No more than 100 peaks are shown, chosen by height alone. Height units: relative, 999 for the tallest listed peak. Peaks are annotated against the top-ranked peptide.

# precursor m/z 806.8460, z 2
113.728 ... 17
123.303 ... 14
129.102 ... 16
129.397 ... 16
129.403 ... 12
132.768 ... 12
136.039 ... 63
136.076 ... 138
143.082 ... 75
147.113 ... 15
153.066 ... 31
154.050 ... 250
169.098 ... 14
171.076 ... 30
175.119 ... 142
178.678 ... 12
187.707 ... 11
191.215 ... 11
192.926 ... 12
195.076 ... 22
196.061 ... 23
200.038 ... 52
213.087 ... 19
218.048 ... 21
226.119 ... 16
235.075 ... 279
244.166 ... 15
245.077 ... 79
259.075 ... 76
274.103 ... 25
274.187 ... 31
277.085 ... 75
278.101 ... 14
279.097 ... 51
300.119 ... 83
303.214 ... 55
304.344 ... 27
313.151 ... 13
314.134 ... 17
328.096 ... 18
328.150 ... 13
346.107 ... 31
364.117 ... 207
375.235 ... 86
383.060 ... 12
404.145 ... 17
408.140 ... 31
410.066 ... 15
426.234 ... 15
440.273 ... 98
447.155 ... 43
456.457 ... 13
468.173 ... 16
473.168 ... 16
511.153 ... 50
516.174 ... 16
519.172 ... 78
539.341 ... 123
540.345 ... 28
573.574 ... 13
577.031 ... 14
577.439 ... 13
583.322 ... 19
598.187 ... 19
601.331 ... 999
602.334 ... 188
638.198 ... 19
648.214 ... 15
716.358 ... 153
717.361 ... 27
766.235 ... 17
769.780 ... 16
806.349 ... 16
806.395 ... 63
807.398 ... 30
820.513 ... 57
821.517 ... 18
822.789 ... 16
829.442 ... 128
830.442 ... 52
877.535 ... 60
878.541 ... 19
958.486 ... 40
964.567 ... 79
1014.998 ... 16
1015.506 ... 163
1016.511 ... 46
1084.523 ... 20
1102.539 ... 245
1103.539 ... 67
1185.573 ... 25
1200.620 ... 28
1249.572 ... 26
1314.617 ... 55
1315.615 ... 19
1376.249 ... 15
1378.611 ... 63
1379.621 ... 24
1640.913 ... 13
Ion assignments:
y1 +R 175.119
y2 +V 274.187
y3 +T 375.235
y5 +PE 601.331
y6 +D 716.358
y7 +I 829.442
y8 +E 958.486
y9 +G 1015.506
y10 +S 1102.539
y11 +M[Oxidation] 1249.572
y12 +E 1378.611
b2 +SM[Oxidation] 235.075
b3 +E 364.117
b4 +M[Oxidation] 511.153
b5 +S 598.187
y5-H2O 583.322
y10-H2O 1084.523
y11-CH4SO 1185.573
y12-CH4SO 1314.617
b2-CH4SO 171.076
b3-CH4SO 300.119
b3-H2O 346.107
b4-CH4SO 447.155
b7-H2O 766.235
internal DP 213.087
internal M[Oxidation]E-H2O 259.075
internal SGE 274.103
internal M[Oxidation]E 277.085
internal PET 328.150
y5 iso1 602.334
y6 iso1 717.361
y7 iso1 830.442
y9 iso1 1016.511
y10 iso1 1103.539
y12-CH4SO iso1 1315.615
y12 iso1 1379.621
First choice: SM[Oxidation]EM[Oxidation]SGEIDPETVR
Confidence: very strong, 99%
Runners-up: none found
PTMs: oxidation on M2 and oxidation on M4
Precursor mass error: +1.1 ppm
Intensity explained: 63%
Bond coverage: 11 of 13
Neutral mass: 1611.677 Da
Residues whose order the peaks leave open: S1-M2, P10-E11

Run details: Digestion enzyme: trypsin. The mass spectrometer was Q Exactive.